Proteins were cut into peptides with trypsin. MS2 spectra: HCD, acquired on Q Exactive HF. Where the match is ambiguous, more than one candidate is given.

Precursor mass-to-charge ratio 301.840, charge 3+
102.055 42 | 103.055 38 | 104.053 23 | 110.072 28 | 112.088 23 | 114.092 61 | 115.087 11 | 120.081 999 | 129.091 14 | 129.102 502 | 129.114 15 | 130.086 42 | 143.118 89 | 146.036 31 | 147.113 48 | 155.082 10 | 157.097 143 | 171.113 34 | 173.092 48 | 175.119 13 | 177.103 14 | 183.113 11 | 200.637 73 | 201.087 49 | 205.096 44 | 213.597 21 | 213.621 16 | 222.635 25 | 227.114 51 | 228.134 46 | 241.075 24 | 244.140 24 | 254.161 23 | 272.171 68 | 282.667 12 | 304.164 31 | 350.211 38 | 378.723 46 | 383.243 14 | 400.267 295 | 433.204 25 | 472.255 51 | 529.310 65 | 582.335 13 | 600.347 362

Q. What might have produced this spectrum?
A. FGVAEPRK
Match confidence: 0.99
Competing matches: none close

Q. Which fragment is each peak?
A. y_1 +K 147.113, y_3 +PR 400.267, y_3²⁺ 200.637, y_4 +E 529.310, y_5 +A 600.347, y_6²⁺ +V 350.211, y_7²⁺ +G 378.723, b_2 +FG 205.096, b_3 +V 304.164, y_1-H2O 129.102, y_1-NH3 130.086, y_3-NH3 383.243, y_5-H2O 582.335, a_2 177.103, int VA-CO 143.118, int GV 157.097, int VA 171.113, int AE-CO 173.092, int AE 201.087, int GVA 228.134, int PR 254.161, imm. E 102.055, imm. R-NH3 112.088, imm. F 120.081, imm. R 129.114

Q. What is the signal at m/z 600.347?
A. m/z 600.347 = y_5; the last 5 residues (AEPRK), charge 1+.